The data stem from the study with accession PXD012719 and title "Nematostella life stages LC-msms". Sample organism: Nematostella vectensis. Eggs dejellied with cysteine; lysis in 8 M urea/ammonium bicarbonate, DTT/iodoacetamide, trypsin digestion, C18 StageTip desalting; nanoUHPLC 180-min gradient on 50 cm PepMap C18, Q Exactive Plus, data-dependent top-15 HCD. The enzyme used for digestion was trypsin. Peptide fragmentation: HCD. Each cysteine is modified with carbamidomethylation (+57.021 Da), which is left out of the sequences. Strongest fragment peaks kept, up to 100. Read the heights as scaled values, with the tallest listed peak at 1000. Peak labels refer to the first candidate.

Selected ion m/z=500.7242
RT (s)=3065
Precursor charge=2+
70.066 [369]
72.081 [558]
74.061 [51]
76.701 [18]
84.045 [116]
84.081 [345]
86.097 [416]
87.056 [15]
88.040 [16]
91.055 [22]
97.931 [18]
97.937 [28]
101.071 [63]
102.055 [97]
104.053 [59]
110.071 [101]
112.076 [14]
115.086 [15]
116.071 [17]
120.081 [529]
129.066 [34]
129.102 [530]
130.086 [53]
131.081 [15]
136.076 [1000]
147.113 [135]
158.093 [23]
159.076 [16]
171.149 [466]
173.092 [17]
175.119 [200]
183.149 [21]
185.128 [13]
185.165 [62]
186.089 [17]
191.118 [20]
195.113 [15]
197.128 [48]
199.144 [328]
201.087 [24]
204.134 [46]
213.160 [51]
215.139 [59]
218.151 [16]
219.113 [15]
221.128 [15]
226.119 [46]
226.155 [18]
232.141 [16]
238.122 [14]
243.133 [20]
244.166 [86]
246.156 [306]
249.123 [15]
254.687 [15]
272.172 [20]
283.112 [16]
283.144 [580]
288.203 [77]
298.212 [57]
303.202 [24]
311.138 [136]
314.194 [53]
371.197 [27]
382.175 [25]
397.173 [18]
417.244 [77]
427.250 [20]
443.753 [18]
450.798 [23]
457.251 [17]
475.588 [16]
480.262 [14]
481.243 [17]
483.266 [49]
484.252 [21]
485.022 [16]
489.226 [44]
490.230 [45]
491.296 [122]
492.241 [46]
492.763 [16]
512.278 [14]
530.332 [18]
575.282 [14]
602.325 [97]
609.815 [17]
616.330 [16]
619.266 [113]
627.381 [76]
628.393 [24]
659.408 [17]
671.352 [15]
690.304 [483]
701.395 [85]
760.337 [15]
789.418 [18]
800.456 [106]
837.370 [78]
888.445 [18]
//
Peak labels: immonium Y at 136.076, a2+ at 283.144, immonium F at 120.081, y6+ at 690.304, y2+ at 246.156, y1+ at 175.119, b2+ at 311.138, immonium E-H2O at 84.045, y5+ at 619.266, immonium E at 102.055, y7+ at 837.370, y4+ at 490.230, b3+ at 382.175, y1-NH3+ at 158.093, immonium D at 88.040
Putative peptide: YFAEEDAR
Reliability: 99%
Mods: none
Chemical formula: C44H61N11O16
Monoisotopic mass: 999.4298 Da
Precursor error: +4.1 ppm
Bond coverage: 6 of 7
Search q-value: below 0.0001
Observed mass: 999.434 Da
Stretches of unproven order: E5-D6